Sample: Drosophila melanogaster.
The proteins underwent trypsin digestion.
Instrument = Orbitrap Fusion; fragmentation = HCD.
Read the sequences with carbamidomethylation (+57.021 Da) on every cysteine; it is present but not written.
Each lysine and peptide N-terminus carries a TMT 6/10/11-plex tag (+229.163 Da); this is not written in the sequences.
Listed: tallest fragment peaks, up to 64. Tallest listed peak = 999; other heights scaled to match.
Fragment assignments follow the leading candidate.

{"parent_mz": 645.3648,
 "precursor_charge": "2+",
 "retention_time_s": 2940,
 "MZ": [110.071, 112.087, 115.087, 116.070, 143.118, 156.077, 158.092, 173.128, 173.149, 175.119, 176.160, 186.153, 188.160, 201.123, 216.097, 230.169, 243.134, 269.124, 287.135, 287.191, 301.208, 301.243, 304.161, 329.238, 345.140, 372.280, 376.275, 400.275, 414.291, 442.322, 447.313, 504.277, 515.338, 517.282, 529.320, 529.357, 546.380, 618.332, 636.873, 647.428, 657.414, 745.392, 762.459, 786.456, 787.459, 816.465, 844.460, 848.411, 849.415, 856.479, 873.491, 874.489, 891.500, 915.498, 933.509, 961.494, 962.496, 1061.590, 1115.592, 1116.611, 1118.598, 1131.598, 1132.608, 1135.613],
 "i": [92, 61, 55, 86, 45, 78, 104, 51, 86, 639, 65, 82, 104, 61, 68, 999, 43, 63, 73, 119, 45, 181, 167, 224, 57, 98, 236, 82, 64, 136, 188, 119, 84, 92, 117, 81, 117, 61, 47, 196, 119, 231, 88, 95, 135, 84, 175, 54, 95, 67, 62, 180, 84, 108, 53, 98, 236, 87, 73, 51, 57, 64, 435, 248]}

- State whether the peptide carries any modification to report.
  No, none to report.

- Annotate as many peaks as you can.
  112.087: imm R-NH3 | 158.092: y1-NH3 | 175.119: y1 | 230.169: whole tag | 301.243: a1 | 329.238: b1 | 372.280: a2 | 400.275: b2 | 504.277: y4 | 657.414: b5 | 786.456: b6 | 873.491: b7 | 961.494: y9

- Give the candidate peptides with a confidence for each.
  1) VAGLSESELR: 95%

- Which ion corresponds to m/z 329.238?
  The ion b1 accounts for m/z 329.238: the first residue (V), charge 1+.